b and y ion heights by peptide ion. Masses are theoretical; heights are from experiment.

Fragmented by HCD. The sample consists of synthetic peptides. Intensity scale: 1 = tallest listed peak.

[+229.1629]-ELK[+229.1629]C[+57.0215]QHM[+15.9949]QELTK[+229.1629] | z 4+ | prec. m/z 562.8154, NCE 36
m/z 376.276 (I 0.38) "y1"
m/z 415.281 (I 0.19) "b3(2+)"
m/z 418.906 (I 0.44) "b6(3+)"
m/z 467.918 (I 0.19) "b7(3+)"
m/z 477.323 (I 0.94) "y2"
m/z 495.296 (I 0.19) "b4(2+)"
m/z 510.604 (I 0.19) "b8(3+)"
m/z 553.618 (I 0.25) "b9(3+)"
m/z 559.326 (I 1.00) "b5(2+)"
m/z 590.407 (I 0.62) "y3"
m/z 627.855 (I 0.69) "b6(2+)"
m/z 719.450 (I 0.44) "y4"
m/z 847.509 (I 0.25) "y5"

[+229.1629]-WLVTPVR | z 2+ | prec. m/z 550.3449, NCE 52
m/z 175.119 (I 1.00) "y1"
m/z 274.187 (I 0.03) "y2"
m/z 371.240 (I 0.22) "y3"
m/z 416.250 (I 0.93) "b1"
m/z 472.288 (I 0.08) "y4"
m/z 529.334 (I 0.99) "b2"
m/z 571.356 (I 0.06) "y5"
m/z 628.402 (I 0.38) "b3"
m/z 684.440 (I 0.05) "y6"
m/z 729.450 (I 0.13) "b4"

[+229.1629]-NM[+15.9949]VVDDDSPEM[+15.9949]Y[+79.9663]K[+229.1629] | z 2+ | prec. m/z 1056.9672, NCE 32
m/z 344.213 (I 0.43) "b1"
m/z 376.276 (I 0.40) "y1"
m/z 491.249 (I 0.36) "b2"
m/z 590.317 (I 0.47) "b3"
m/z 619.305 (I 0.25) "y2"
m/z 689.385 (I 0.35) "b4"
m/z 766.341 (I 0.16) "y3"
m/z 804.412 (I 0.58) "b5"
m/z 919.439 (I 0.47) "b6"
m/z 1034.466 (I 1.00) "b7"
m/z 1079.468 (I 0.90) "y6"
m/z 1121.498 (I 0.30) "b8"
m/z 1194.495 (I 0.37) "y7"
m/z 1309.522 (I 0.34) "y8"
m/z 1347.594 (I 0.11) "b10"
m/z 1424.549 (I 0.18) "y9"
m/z 1523.617 (I 0.11) "y10"

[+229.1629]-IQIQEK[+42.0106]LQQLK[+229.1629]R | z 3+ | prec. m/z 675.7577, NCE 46
m/z 175.119 (I 0.58) "y1"
m/z 343.254 (I 0.99) "b1"
m/z 471.313 (I 1.00) "b2"
m/z 532.377 (I 0.06) "y2"
m/z 584.397 (I 0.41) "b3"
m/z 592.887 (I 0.11) "y7(2+)"
m/z 645.461 (I 0.08) "y3"
m/z 657.409 (I 0.05) "y8(2+)"
m/z 712.456 (I 0.33) "b4"
m/z 721.438 (I 0.08) "y9(2+)"
m/z 773.519 (I 0.10) "y4"
m/z 777.980 (I 0.06) "y10(2+)"
m/z 841.498 (I 0.37) "b5"
m/z 901.578 (I 0.09) "y5"
m/z 1011.604 (I 0.16) "b6"
m/z 1014.662 (I 0.13) "y6"
m/z 1184.768 (I 0.07) "y7"
m/z 1252.746 (I 0.03) "b8"
m/z 1313.810 (I 0.06) "y8"
m/z 1441.869 (I 0.06) "y9"
m/z 1554.953 (I 0.05) "y10"

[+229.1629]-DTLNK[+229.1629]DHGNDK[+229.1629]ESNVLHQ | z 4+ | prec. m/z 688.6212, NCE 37
m/z 147.076 (I 0.22) "y1"
m/z 284.135 (I 0.52) "y2"
m/z 345.197 (I 0.09) "b1"
m/z 397.219 (I 0.06) "y3"
m/z 428.243 (I 0.02) "b7(3+)"
m/z 446.245 (I 0.02) "b2"
m/z 447.251 (I 0.02) "b8(3+)"
m/z 515.818 (I 0.03) "b5(2+)"
m/z 559.329 (I 0.03) "b3"
m/z 573.332 (I 0.55) "b6(2+)"
m/z 592.335 (I 0.04) "y8(2+)"
m/z 641.861 (I 0.11) "b7(2+)"
m/z 642.693 (I 0.03) "b11(3+)"
m/z 670.372 (I 0.03) "b8(2+)"
m/z 673.372 (I 0.03) "b4"
m/z 685.707 (I 0.07) "b12(3+)"
m/z 697.363 (I 0.02) "y6"
m/z 714.718 (I 0.04) "b13(3+)"
m/z 727.394 (I 0.05) "b9(2+)"
m/z 735.381 (I 0.02) "y11(2+)"
m/z 752.732 (I 1.00) "b14(3+)"
m/z 784.907 (I 0.18) "b10(2+)"
m/z 785.755 (I 0.79) "b15(3+)"
m/z 803.096 (I 0.04) "y17(3+)"
m/z 803.910 (I 0.05) "y12(2+)"
m/z 823.450 (I 0.57) "b16(3+)"
m/z 861.424 (I 0.03) "y13(2+)"
m/z 869.136 (I 0.02) "b17(3+)"
m/z 1128.595 (I 0.05) "b14(2+)"
m/z 1145.657 (I 0.04) "b6"
m/z 1178.129 (I 0.03) "b15(2+)"
m/z 1234.671 (I 0.02) "b16(2+)"

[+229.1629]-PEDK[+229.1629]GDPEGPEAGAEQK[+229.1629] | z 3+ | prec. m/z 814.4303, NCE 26
m/z 456.266 (I 0.01) "b2"
m/z 504.334 (I 0.02) "y2"
m/z 529.788 (I 0.01) "y8(2+)"
m/z 550.803 (I 1.00) "b6(2+)"
m/z 571.292 (I 0.04) "b3"
m/z 633.377 (I 0.01) "y3"
m/z 663.851 (I 0.08) "b8(2+)"
m/z 671.346 (I 0.03) "y11(2+)"
m/z 692.361 (I 0.03) "b9(2+)"
m/z 761.435 (I 0.03) "y5"
m/z 805.409 (I 0.03) "b11(2+)"
m/z 832.473 (I 0.02) "y6"
m/z 840.928 (I 0.04) "b12(2+)"
m/z 904.957 (I 0.01) "b14(2+)"
m/z 935.999 (I 0.04) "y14(2+)"
m/z 1100.599 (I 0.02) "b6"
m/z 1115.589 (I 0.02) "y9"
m/z 1341.685 (I 0.13) "y11"

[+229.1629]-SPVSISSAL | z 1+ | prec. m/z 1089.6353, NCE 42
m/z 132.102 (I 0.02) "y1"
m/z 203.139 (I 0.03) "y2"
m/z 317.202 (I 1.00) "b1"
m/z 414.255 (I 0.10) "b2"
m/z 513.323 (I 0.40) "b3"
m/z 600.355 (I 0.56) "b4"
m/z 713.440 (I 0.07) "b5"
m/z 800.472 (I 0.06) "b6"
m/z 887.504 (I 0.02) "b7"

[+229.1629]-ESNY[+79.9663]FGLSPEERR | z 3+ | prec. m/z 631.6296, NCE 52
m/z 166.114 (I 0.10) "y2(2+)"
m/z 175.119 (I 0.79) "y1"
m/z 230.635 (I 0.08) "y3(2+)"
m/z 331.220 (I 0.25) "y2"
m/z 343.683 (I 0.09) "y5(2+)"
m/z 359.213 (I 0.40) "b1"
m/z 387.199 (I 0.05) "y6(2+)"
m/z 446.245 (I 0.39) "b2"
m/z 460.263 (I 0.04) "y3"
m/z 560.288 (I 1.00) "b3"
m/z 589.305 (I 0.02) "y4"
m/z 686.358 (I 0.02) "y5"
m/z 773.390 (I 0.02) "y6"
m/z 803.317 (I 0.19) "b4"
m/z 950.386 (I 0.03) "b5"
m/z 1007.407 (I 0.04) "b6"

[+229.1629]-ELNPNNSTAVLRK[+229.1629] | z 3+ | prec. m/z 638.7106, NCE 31
m/z 359.213 (I 0.44) "b1"
m/z 376.276 (I 0.44) "y1"
m/z 472.297 (I 0.22) "b2"
m/z 586.340 (I 0.78) "b3"
m/z 616.370 (I 0.11) "y9(2+)"
m/z 664.896 (I 1.00) "y10(2+)"
m/z 721.917 (I 0.56) "y11(2+)"
m/z 769.928 (I 0.22) "b12(2+)"
m/z 778.460 (I 0.78) "y12(2+)"
m/z 797.435 (I 0.22) "b5"
m/z 1328.785 (I 0.11) "y10"

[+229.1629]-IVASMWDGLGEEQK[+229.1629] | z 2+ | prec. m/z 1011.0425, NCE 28
m/z 343.254 (I 0.43) "b1"
m/z 376.276 (I 0.14) "y1"
m/z 442.323 (I 0.43) "b2"
m/z 504.334 (I 0.14) "y2"
m/z 513.360 (I 0.29) "b3"
m/z 600.392 (I 0.14) "b4"
m/z 633.377 (I 0.14) "y3"
m/z 731.432 (I 0.29) "b5"
m/z 819.441 (I 0.29) "y5"
m/z 917.512 (I 0.14) "b6"
m/z 989.547 (I 1.00) "y7"
m/z 1032.539 (I 0.71) "b7"
m/z 1104.573 (I 0.14) "y8"
m/z 1290.653 (I 0.14) "y9"